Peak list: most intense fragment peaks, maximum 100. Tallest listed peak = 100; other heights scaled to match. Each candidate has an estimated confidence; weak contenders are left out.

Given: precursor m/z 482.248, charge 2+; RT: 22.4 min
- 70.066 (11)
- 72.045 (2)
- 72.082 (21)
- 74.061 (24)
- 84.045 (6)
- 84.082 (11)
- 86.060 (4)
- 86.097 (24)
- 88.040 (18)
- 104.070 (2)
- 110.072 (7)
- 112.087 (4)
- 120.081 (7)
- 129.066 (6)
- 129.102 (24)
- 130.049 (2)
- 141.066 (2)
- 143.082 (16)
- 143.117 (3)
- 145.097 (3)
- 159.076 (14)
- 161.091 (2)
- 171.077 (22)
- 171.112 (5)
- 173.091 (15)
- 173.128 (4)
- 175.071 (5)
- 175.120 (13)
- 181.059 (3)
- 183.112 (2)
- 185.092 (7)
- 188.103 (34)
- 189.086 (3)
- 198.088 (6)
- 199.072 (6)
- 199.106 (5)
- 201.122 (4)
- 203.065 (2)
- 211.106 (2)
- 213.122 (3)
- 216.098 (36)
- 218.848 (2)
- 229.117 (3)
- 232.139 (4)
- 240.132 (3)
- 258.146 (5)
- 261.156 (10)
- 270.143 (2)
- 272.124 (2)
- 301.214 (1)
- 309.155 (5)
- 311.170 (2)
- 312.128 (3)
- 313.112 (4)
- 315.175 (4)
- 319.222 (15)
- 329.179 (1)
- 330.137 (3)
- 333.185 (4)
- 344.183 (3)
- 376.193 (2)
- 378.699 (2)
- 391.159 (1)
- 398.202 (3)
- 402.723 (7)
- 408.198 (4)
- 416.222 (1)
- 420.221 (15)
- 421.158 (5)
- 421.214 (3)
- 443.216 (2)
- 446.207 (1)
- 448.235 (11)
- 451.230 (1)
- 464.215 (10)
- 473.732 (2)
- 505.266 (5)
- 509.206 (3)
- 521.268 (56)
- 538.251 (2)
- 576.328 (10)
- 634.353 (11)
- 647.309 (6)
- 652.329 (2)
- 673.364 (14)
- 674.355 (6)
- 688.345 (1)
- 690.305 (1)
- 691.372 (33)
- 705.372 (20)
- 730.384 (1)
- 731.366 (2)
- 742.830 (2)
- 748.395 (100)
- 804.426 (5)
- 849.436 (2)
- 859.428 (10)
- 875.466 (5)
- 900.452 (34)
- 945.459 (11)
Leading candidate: NTGGLTSTGR
Certainty: confident, 99%
Alternatives: none found
Chemical formula: C37H66N14O16 | Calculated mass: 962.4781 Da | Share of listed intensity explained: 53% | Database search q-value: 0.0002 | Protein match: Pre-mRNA-splicing factor ATP-dependent RNA helicase PRP16 (DHX38, Q92620) | Protein's organism: Homo sapiens | Stretches of unproven order: none
Annotation: 74.06 is imm. T, 86.10 is imm. L/I, 112.09 is imm. R-NH3, 141.07 is internal TG-H2O, 143.12 is internal GL-CO, 159.08 is internal TG, 161.09 is internal TS-CO, 171.08 is internal TS-H2O, 171.11 is internal GL, 175.12 is y1, 188.10 is a2, 189.09 is internal TS, 198.09 is b2-H2O, 199.07 is b2-NH3, 216.10 is b2, 232.14 is y2, 312.13 is b4-H2O, 313.11 is b4-NH3, 315.18 is y3-H2O, 329.18 is internal TGGL, 330.14 is b4, 333.19 is y3, 416.22 is y9-H2O++, 420.22 is y4, 443.22 is b5, 473.73 is precursor-NH3++, 521.27 is y5, 634.35 is y6, 673.36 is y7-H2O, 674.36 is y7-NH3, 691.37 is y7, 730.38 is y8-H2O, 731.37 is y8-NH3, 748.40 is y8, 849.44 is y9

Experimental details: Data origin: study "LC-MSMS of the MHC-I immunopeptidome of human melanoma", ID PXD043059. This one is from Homo sapiens. Sample details: extract: MHC class I immunoprecipitated peptides. No digest: the peptides were measured without adding a protease. Which instrument? orbitrap.